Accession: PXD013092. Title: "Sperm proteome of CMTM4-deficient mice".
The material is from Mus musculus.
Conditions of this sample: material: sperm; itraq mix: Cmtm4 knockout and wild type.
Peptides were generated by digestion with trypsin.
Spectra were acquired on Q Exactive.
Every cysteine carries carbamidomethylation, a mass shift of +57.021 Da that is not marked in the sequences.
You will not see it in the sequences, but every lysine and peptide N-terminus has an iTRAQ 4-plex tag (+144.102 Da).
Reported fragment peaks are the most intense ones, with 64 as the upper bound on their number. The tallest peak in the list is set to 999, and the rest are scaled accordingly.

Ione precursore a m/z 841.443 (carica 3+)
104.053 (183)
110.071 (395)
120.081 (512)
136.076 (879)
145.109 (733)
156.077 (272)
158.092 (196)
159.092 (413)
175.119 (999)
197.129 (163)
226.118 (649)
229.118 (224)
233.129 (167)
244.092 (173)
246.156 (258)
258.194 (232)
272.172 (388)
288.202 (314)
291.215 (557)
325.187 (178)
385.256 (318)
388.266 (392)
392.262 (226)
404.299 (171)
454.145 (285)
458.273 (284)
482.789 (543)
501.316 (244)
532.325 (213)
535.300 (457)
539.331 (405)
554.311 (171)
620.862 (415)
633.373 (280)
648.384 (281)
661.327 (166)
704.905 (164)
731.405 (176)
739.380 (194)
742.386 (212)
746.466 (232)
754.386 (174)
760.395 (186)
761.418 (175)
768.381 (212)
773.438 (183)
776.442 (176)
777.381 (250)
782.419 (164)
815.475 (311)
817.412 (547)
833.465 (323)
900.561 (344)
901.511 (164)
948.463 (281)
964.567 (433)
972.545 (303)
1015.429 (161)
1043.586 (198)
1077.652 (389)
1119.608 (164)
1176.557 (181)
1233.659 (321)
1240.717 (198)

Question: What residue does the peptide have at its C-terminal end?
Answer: R, arginine.

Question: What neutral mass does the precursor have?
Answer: 2521.307 Da, which is the difference m/z − 1.00728 multiplied by 3.

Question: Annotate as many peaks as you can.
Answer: 175.119 y1; 272.172 y2; 385.256 y3; 532.325 y4; 633.373 y5; 1119.608 y10; 1233.659 y12; 246.156 b1; 661.327 b6; 760.395 b7; 817.412 b8; 948.463 b9; 158.092 y1-NH3; 742.386 b7-H2O; 104.053 imm M; 120.081 imm F; 145.109 intact tag

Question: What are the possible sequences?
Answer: TPGSSSVGMLDLGGGSTQITFLPR, probability 0.99